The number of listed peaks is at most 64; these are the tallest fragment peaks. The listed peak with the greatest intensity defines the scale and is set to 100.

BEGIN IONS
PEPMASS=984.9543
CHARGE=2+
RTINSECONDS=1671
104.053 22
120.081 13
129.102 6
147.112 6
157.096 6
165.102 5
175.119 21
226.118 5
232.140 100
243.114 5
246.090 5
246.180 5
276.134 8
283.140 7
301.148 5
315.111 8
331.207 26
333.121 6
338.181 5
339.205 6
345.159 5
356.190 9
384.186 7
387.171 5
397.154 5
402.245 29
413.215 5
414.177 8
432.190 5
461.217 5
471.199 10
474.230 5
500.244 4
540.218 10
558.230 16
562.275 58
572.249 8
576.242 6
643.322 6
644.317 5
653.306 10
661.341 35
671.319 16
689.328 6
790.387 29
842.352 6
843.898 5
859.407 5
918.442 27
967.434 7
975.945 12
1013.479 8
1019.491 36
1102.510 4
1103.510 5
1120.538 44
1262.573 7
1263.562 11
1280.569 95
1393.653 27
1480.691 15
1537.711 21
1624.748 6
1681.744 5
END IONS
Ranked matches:
#1 VGMGSGSIC[Carbamidomethyl]TTQEVC[Carbamidomethyl]AVGR [secure]
Mods: carbamidomethylation on C9 and carbamidomethylation on C15; Calculated mass: 1967.8863 Da; Backbone bonds with an ion: 17 of 18; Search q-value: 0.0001; Precursor neutral mass: 1967.894 Da; Stretches of unproven order: V1-G2
Assignments:
175.119: y1
232.140: y2
331.207: y3
402.245: y4
562.275: y5
661.341: y6
790.387: y7
918.442: y8
1019.491: y9
1120.538: y10
1280.569: y11
1393.653: y12
1480.691: y13
1537.711: y14
1624.748: y15
1681.744: y16
157.096: b2
345.159: b4
432.190: b5
576.242: b7
689.328: b8
644.317: y6-NH3
1103.510: y10-NH3
414.177: b5-H2O
471.199: b6-H2O
558.230: b7-H2O
671.319: b8-H2O
129.102: a2
975.945: p-H2O++
246.090: internal GMG
333.121: internal GMGS
104.053: imm. M

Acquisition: Organism of origin: Arabidopsis thaliana. Experimental condition: material: anthers; time: flower stage 12-15; genotype: wild type; extract: anti-FLAG immunoprecipitation. Protease: trypsin. Fragmentation was carried out by HCD, with LTQ as the instrument.